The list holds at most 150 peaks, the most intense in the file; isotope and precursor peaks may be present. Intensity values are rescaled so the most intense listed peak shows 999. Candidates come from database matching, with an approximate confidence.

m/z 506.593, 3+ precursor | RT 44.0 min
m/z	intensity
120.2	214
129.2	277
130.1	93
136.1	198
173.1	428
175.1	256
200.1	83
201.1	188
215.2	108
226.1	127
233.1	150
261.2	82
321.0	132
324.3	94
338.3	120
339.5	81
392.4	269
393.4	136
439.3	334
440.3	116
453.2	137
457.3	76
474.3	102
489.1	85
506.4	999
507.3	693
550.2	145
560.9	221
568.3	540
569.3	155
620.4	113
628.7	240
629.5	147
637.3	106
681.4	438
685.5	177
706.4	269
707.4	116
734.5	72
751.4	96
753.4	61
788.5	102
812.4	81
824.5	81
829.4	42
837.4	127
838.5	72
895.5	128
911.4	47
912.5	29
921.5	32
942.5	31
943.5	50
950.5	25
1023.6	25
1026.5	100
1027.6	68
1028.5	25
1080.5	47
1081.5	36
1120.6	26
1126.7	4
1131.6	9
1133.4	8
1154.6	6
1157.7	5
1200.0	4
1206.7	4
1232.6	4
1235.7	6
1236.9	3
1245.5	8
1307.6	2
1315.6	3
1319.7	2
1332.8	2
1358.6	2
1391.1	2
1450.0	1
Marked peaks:
mz,ion
136.1,imm Y
173.1,a2
175.1,y1
201.1,b2
338.3,y2
439.3,y3
440.3,y3 isotope
474.3,b4-18
550.2,y4-18
568.3,y4
569.3,y4 isotope
681.4,y5
706.4,b6
707.4,b6 isotope
812.4,y6
837.4,b7
838.5,b7 isotope
911.4,y7
912.5,y7 isotope
950.5,b8
1026.5,y8
1027.6,y8 isotope
1154.6,y9
Peptide call: SLYKDVMLETYR
How sure: confident, 99%
Modified residues: none | Formula: C68H108N16O21S | Bond coverage: 10 of 11 | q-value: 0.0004 | Measured neutral mass: 1516.757 Da

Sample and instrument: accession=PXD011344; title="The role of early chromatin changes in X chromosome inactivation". Material from Mus musculus was analysed. The study examines the order of chromatin and transcription changes during X chromosome loss of activity, induced by doxycycline-driven Xist expression in female mouse embryonic stem cells. To find HDAC3 interaction partners, anti-FLAG immunoprecipitations from endogenously 3xFLAG-tagged HDAC3 cells were compared with untagged parental cells by label-free mass spectrometry, in five replicates each. Sample details: strain: TX1072 female embryonic stem cell line or derived clone; material: embryonic stem cell nuclear extract; extract: anti-FLAG immunoprecipitation, on-bead digest. Digestion was done with trypsin. MS instrument: Orbitrap Fusion | fragmentation: HCD. Fragment m/z values are accurate only to about 0.5.